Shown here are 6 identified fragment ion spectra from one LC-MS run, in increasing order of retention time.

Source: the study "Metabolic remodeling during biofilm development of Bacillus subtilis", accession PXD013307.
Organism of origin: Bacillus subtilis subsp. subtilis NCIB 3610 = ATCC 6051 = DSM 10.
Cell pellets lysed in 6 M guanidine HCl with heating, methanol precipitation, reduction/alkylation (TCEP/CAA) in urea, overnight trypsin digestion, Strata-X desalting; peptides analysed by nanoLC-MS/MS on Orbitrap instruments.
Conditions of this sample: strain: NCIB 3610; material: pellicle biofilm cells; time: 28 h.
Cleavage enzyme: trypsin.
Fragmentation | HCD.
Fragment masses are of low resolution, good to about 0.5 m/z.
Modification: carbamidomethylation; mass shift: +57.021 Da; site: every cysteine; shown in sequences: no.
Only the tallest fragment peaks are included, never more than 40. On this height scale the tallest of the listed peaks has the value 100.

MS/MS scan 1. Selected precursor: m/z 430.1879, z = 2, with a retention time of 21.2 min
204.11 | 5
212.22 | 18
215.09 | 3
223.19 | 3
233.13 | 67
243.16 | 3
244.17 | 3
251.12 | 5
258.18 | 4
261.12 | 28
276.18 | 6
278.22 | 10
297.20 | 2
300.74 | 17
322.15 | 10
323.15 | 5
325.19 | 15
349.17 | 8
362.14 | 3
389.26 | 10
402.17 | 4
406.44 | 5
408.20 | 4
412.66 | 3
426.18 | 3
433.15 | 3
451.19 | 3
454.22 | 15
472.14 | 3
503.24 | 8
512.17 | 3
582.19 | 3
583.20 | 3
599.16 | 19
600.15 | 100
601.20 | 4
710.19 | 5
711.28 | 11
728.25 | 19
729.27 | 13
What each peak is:
278.22,y2
349.17,y3
512.17,y4
599.16,y5
728.25,y6
261.12,b2
711.28,y6-NH3
243.16,b2-H2O
233.13,a2
Assignment: MESYAMK
Confidence in the match: confident, 99%
Chemical formula: C36H58N8O12S2
Theoretical neutral mass: 858.3616 Da
Error: -0.4 ppm
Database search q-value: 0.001

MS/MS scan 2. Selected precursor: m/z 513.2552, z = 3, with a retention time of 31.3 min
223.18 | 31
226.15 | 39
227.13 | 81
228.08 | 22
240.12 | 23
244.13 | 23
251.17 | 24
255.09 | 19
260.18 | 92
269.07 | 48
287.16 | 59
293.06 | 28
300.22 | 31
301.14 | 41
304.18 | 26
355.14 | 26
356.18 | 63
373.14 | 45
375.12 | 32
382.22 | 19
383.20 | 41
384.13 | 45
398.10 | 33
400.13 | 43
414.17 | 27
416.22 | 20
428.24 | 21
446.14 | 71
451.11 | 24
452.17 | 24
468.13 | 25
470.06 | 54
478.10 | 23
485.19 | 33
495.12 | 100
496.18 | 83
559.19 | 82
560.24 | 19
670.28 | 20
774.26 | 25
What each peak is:
260.18,y2
375.12,y3
446.14,y4
559.19,y5
774.26,y7
451.11,b4
428.24,y4-H2O
670.28,y6-NH3
304.18,b3-H2O
560.24,y5 M+1
Assignment: ASYEQANSQLADLK
Confidence in the match: fairly confident, 90%
Chemical formula: C65H104N18O25
Theoretical neutral mass: 1536.7420 Da
Error: +1.1 ppm
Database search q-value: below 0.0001

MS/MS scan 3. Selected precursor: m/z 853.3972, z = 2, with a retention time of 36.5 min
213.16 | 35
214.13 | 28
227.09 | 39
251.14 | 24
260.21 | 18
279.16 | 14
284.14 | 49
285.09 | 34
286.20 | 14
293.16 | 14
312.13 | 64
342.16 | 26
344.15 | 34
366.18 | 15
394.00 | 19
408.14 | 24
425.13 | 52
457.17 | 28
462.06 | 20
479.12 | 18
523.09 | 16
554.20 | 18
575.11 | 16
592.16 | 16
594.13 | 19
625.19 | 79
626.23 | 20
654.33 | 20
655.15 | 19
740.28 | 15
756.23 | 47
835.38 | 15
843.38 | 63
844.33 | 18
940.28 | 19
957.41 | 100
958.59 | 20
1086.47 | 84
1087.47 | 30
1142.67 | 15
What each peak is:
312.13,y2
425.13,y3
554.20,y4
756.23,y6
843.38,y7
957.41,y8
479.12,y8²⁺
1086.47,y9
740.28,y12²⁺
227.09,b2
342.16,b3
457.17,b4
408.14,y3-NH3
592.16,a5
835.38,a7
625.19,y5 or y10²⁺
958.59,y8 M+1
1087.47,y9 M+1
Assignment: LLDDYENSMAELHR
Confidence in the match: confident, 99%
Chemical formula: C72H112N20O26S
Theoretical neutral mass: 1704.7777 Da
Error: +1.2 ppm
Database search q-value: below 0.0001

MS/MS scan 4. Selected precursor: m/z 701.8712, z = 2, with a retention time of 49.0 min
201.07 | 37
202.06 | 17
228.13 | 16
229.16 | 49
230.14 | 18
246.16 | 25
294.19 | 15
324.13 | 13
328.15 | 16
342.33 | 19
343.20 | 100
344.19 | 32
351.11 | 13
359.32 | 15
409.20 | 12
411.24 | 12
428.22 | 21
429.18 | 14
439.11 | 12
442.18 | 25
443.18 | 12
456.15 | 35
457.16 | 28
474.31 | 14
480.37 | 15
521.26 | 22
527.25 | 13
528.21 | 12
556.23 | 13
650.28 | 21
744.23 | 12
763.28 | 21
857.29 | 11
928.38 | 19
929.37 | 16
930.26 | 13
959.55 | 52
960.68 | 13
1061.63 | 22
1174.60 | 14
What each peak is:
351.11,y3
521.26,y5
650.28,y6
763.28,y7
959.55,y9
480.37,y9²⁺
960.68,y9 M+1
Assignment: NAGSNPVIEGLFGK
Confidence in the match: fairly confident, 90%
Chemical formula: C62H99N17O20
Theoretical neutral mass: 1401.7252 Da
Error: +1.9 ppm
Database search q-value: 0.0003

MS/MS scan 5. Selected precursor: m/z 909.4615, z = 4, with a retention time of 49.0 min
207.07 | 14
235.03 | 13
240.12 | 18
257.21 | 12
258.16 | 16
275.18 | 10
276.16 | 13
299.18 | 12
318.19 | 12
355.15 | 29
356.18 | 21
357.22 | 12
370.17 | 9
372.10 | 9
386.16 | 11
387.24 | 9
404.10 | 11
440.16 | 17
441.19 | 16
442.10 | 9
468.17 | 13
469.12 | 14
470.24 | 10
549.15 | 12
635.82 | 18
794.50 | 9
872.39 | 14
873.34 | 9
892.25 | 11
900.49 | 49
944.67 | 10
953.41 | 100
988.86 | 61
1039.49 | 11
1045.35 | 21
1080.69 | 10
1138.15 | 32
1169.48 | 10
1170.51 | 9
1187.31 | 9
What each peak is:
276.16,y2
872.39,y7
794.50,y14²⁺
953.41,y17²⁺
635.82,y17³⁺
988.86,y18²⁺
1045.35,y19²⁺
1080.69,y20²⁺
1187.31,y22²⁺
235.03,b2
549.15,b5
258.16,y2-H2O
207.07,a2
873.34,y7 M+1
Assignment: SFANEWAASGIQVNAIAPGYISTANTKPIRDDEK
Confidence in the match: fairly confident, 90%
Chemical formula: C160H248N44O53
Theoretical neutral mass: 3633.8063 Da
Error: +2.9 ppm
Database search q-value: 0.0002

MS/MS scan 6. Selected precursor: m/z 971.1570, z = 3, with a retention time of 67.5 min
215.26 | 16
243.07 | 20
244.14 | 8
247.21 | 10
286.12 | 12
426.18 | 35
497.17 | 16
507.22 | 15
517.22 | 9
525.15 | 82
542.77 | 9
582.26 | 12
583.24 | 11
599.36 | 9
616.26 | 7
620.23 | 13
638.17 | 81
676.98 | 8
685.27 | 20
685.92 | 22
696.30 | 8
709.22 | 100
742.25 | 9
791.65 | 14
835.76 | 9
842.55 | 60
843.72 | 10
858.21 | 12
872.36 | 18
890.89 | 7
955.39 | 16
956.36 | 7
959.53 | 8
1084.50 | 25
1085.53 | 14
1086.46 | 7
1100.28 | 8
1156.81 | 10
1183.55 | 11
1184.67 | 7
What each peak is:
582.26,y4
959.53,y7
616.26,y14³⁺
243.07,b2
599.36,b10²⁺
842.55,b14-H2O²⁺
858.21,y13²⁺ or y6
1100.28,y17²⁺ or b18-H2O²⁺
1156.81,y18²⁺ or b19-H2O²⁺
Assignment: ELFPILSEHMYDIINHTYLPFYR
Confidence in the match: fairly confident, 90%
Chemical formula: C139H199N31O36S
Theoretical neutral mass: 2910.4415 Da
Error: +2.6 ppm
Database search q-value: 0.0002